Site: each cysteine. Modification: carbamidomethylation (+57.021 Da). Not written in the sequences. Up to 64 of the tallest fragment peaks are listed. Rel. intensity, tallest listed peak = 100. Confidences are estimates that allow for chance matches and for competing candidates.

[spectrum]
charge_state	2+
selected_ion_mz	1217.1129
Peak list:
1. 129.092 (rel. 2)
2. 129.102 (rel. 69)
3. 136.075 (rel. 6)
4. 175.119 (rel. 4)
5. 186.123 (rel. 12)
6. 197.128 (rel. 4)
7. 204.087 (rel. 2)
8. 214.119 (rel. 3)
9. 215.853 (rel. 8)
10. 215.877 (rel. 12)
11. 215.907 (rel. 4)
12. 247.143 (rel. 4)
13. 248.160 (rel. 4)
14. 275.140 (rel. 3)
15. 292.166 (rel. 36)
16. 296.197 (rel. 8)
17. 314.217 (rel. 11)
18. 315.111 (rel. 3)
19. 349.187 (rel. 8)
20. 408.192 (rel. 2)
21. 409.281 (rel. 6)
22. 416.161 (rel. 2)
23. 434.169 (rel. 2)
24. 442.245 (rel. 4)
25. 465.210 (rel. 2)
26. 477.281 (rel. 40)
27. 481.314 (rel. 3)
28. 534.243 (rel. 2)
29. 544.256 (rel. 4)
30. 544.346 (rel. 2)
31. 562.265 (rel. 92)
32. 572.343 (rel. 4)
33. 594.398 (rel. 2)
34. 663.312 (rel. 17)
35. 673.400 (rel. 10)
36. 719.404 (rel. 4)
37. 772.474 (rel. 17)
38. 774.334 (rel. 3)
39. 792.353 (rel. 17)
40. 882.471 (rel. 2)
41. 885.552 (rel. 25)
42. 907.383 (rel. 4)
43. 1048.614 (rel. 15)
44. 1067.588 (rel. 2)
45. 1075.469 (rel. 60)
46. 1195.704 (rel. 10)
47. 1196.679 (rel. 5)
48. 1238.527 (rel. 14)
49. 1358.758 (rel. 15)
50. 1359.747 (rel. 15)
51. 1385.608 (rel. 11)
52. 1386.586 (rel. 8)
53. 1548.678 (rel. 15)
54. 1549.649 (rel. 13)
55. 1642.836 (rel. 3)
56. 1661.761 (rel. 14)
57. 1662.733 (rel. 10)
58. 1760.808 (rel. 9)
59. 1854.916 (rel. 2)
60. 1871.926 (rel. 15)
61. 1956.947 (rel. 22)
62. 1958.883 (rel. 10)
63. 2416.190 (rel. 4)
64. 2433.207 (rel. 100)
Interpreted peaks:
mz,ion
248.160,y2
408.192,y3
465.210,y4
562.265,y5
663.312,y6
792.353,y7
907.383,y8
1075.469,y10
1238.527,y11
1385.608,y12
1548.678,y13
1661.761,y14
1760.808,y15
1956.947,y17
292.166,b2
349.187,b3
477.281,b4
673.400,b6
772.474,b7
885.552,b8
1048.614,b9
1195.704,b10
1358.758,b11
1871.926,b16
129.102,y1-H2O
544.256,y5-H2O
774.334,y7-H2O
275.140,b2-NH3
719.404,b12-H2O^2
1854.916,b16-NH3
2433.207,precursor
186.123,int. KG
197.128,int. PV
296.197,int. PVV
314.217,int. KGK
315.111,int. PGC
409.281,int. PVVL
416.161,int. TPGC
572.343,int. PVVLY
136.075,imm Y
Sequence: YKGKPVVLYFYPADETPGCTK (prob. 99%)
PTMs: only the fixed ones
Precursor error: +1.1 ppm
Intensity explained: 85%
Backbone bonds with an ion: 16 of 20
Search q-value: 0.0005
From protein: thioredoxin-dependent peroxiredoxin (LOC100838766, A0A0Q3H912)
Protein's organism: Brachypodium distachyon
Neutral mass: 2432.211 Da
Residues whose order the peaks leave open: Y1-K2, P5-V6, P12-A13, T20-K21

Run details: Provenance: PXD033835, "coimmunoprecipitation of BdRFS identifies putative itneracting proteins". The sample derives from Brachypodium distachyon. Recorded for this sample: material: leaf; health: healthy; extract: co-immunoprecipitation eluate, in-gel trypsin digest. Cleavage enzyme: trypsin. These spectra were measured on Q Exactive HF. Peaks come from MaxQuant's processed lists, in which most multiply charged fragments are given as 1+.